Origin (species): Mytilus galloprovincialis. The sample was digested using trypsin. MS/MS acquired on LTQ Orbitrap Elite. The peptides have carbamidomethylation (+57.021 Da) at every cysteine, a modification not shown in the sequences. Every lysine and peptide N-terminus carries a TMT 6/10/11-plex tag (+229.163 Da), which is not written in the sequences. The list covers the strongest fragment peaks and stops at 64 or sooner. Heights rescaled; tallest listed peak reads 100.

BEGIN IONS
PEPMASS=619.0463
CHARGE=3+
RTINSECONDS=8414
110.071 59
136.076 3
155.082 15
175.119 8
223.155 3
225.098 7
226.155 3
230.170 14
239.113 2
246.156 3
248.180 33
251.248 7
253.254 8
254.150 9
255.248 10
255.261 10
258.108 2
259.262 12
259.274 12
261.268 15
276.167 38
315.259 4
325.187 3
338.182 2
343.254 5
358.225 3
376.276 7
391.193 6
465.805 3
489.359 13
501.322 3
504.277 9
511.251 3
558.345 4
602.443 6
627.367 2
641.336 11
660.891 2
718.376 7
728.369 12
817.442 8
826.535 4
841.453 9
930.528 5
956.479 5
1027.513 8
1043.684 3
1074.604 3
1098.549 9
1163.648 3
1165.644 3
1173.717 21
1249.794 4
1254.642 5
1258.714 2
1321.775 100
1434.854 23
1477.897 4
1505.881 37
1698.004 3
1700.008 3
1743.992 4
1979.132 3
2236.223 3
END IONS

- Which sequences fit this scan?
  SQLCVIVSHIIK - near certain, 99%

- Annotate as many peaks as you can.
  [(110.071, "imm(H)"), (230.170, "whole tag"), (376.276, "y1"), (489.359, "y2"), (558.345, "b3"), (602.443, "y3"), (718.376, "b4"), (817.442, "b5"), (826.535, "y5"), (930.528, "b6")]